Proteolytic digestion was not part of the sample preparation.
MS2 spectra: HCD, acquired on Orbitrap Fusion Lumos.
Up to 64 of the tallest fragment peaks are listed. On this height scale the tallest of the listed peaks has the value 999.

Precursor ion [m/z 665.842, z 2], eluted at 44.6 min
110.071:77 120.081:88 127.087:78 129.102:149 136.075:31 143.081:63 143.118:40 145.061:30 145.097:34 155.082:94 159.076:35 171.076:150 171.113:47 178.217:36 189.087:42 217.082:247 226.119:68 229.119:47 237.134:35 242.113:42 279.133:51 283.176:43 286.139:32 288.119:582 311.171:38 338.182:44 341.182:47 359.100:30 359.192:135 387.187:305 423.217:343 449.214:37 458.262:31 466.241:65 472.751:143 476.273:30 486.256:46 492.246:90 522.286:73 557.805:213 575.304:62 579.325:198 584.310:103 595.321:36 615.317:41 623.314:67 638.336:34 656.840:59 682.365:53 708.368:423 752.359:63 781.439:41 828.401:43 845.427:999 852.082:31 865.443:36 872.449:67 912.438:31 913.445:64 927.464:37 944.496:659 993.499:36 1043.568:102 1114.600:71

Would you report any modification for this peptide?
No reportable modification.

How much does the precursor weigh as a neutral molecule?
Evaluating 2 × (m/z − 1.00728) gives 1329.669 Da.

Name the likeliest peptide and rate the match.
1) TDAVVHEIQRY (0.99)

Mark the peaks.
110.071 → imm H
136.075 → imm Y
143.118 → AV-28 internal
171.113 → AV internal
189.087 → a2
217.082 → b2
237.134 → VH internal
286.139 → DAV internal
288.119 → b3
338.182 → y2
359.192 → a4
387.187 → b4
423.217 → y6^2
449.214 → y3-17
458.262 → a5
466.241 → y3
472.751 → y7^2
486.256 → b5
522.286 → y8^2
557.805 → y9^2
575.304 → b10^2
579.325 → y4
595.321 → a6
615.317 → y10^2
623.314 → b6
656.840 → precursor-18^2
708.368 → y5
752.359 → b7
828.401 → y6-17
845.427 → y6
865.443 → b8
927.464 → y7-17
944.496 → y7
993.499 → b9
1043.568 → y8
1114.600 → y9